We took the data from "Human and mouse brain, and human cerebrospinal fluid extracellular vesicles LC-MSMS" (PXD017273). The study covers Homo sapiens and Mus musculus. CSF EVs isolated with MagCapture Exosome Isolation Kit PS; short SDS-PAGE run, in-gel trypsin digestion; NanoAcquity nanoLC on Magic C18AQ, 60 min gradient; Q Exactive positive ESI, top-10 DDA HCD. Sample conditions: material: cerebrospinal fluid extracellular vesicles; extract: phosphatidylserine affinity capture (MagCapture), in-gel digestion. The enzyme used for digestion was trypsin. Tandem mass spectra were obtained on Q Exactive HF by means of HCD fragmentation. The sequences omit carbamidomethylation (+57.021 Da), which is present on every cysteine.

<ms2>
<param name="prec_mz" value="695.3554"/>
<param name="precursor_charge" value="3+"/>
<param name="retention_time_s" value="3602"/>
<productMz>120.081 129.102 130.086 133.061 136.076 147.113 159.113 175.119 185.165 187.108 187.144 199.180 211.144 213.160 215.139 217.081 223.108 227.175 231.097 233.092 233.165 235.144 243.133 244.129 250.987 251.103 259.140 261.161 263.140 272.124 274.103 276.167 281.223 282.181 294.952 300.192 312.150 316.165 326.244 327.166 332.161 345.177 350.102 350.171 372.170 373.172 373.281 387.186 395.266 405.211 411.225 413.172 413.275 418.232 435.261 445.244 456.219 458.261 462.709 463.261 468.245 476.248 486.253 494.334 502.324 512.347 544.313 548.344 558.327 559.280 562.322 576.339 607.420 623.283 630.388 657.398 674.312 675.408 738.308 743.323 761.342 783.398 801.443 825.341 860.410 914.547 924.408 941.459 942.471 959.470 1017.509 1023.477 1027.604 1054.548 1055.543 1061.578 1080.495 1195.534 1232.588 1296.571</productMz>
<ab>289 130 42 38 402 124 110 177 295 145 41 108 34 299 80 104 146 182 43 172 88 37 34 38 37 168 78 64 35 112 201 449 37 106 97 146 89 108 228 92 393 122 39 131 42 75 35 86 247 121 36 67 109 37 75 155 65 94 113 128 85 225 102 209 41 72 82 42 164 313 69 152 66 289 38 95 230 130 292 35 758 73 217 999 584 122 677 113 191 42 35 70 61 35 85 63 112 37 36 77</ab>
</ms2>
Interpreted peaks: y1+ 175.119; y2+ 276.167; y3+ 405.211; y4+ 476.248; y5+ 623.283; y6+ 738.308; y7+ 825.341; y7++ 413.172; y8+ 924.408; y8++ 462.709; y9+ 1023.477; y10+ 1080.495; y11+ 1195.534; y12+ 1296.571; b2+ 251.103; b3+ 350.171; b4+ 463.261; b5+ 576.339; b6+ 675.408; b10+ 1061.578; y2-NH3+ 259.140; y5-CH4SO+ 559.280; y6-CH4SO+ 674.312; y7-CH4SO+ 761.342; y8-CH4SO+ 860.410; b2-H2O+ 233.092; b3-H2O+ 332.161; b4-H2O+ 445.244; b5-H2O+ 558.327; b6-H2O+ 657.398; a2+ 223.108; a4+ 435.261; a5+ 548.344; internal SV-CO 159.113; internal VL-CO 185.165; internal SV 187.108; internal LT-CO 187.144; internal LL-CO 199.180; internal VL 213.160; internal LT 215.139; internal TD 217.081; internal LL 227.175; internal ET 231.097; internal DGV 272.124; internal TDG 274.103; internal SVL-H2O 282.181; internal SVL 300.192; internal VLL 326.244; internal SDM[+15.9949] 350.102; internal TDGV 373.172; internal LTDG 387.186; internal SVLL 413.275; immonium Y 136.076
First choice: YSVLLVLTDGVVSDM[+15.9949]AETR
Conf.: almost certain, 99%
Not ruled out: none in contention
Modified residues: oxidation on M15
Observed mass: 2083.044 Da
Residues the ladder does not order: Y1-S2